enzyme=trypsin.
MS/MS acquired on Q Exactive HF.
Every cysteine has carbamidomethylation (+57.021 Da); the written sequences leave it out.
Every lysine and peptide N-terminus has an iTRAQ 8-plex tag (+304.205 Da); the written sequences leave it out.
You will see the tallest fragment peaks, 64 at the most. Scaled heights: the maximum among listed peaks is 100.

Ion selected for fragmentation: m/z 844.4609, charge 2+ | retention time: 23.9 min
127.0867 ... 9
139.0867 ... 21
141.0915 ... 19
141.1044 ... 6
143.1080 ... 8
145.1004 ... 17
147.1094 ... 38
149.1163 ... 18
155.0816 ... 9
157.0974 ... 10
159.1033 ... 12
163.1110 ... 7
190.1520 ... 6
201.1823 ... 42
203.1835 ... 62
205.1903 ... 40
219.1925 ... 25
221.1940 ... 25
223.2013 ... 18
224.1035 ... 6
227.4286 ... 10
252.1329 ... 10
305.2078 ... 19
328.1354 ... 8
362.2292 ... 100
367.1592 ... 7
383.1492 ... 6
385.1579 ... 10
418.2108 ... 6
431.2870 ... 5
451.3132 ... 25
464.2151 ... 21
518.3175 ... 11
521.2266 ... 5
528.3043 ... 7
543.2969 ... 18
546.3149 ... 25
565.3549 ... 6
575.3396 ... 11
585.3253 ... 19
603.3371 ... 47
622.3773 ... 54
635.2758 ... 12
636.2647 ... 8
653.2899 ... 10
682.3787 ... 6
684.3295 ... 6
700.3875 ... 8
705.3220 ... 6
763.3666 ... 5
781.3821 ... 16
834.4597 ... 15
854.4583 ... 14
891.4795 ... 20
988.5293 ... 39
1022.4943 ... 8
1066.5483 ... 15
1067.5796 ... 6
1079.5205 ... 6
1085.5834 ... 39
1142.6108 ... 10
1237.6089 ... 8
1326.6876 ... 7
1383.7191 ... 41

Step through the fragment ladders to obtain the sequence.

For the precursor at m/z 844.4609 in charge state 2+, the neutral mass is 1686.907 Da.

For the y series, read from the C-terminus and start from water plus a proton (19.018):
y1 451.3132: +432.2954 = K(+304.21)
y2 565.3549: +114.0417 = N
y3 622.3773: +57.0224 = G
y5 834.4597: +212.0824 = a mass that would fit D + P
y6 891.4795: +57.0198 = G
y7 988.5293: +97.0498 = P
y8 1085.5834: +97.0541 = P
y9 1142.6108: +57.0274 = G
y11 1326.6876: +184.0768 = a mass that would fit P + S
Step from the final y ion to the whole peptide (MH+): 361.23 = G with the terminal +304.21

Take a proton (1.007) as the start and read the b series from the N-terminus:
b1 362.2292: +361.2219 = G with the terminal +304.21
b3 546.3149: +184.0857 = a mass that would fit P + S
b4 603.3371: +57.0222 = G
b5 700.3875: +97.0504 = P
b7 854.4583: +154.0708 = a mass that would fit G + P
b9 1066.5483: +212.0900 = a mass that would fit D + P
b11 1237.6089: +171.0606 = a mass that would fit G + N
Subtracting water and the last b ion from MH+: 432.30 = K(+304.21)

So far the sequence reads G[184.0857 Da]GPPG[212.0900 Da]GNK, with masses in place of the unread parts.

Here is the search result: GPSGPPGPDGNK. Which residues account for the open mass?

The gap of 184.0857 is PS, calculated 184.085.
The gap of 212.0900 is PD, calculated 212.080.
Total: 1686.915 Da calculated, 1686.907 Da from the precursor.

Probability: 99%
Fragment assignments: 127.0867 = internal GP-CO, 155.0816 = internal GP, 252.1329 = internal GPP, 362.2292 = b1, 367.1592 = internal PGPD, 431.2870 = a2, 451.3132 = y1, 518.3175 = a3, 528.3043 = b3-H2O, 543.2969 = y8 2+, 546.3149 = b3, 565.3549 = y2, 575.3396 = a4, 585.3253 = b4-H2O, 603.3371 = b4, 622.3773 = y3, 682.3787 = b5-H2O, 700.3875 = b5, 834.4597 = y5, 854.4583 = b7, 891.4795 = y6, 988.5293 = y7, 1066.5483 = b9, 1067.5796 = y8-H2O, 1085.5834 = y8, 1142.6108 = y9, 1237.6089 = b11, 1326.6876 = y11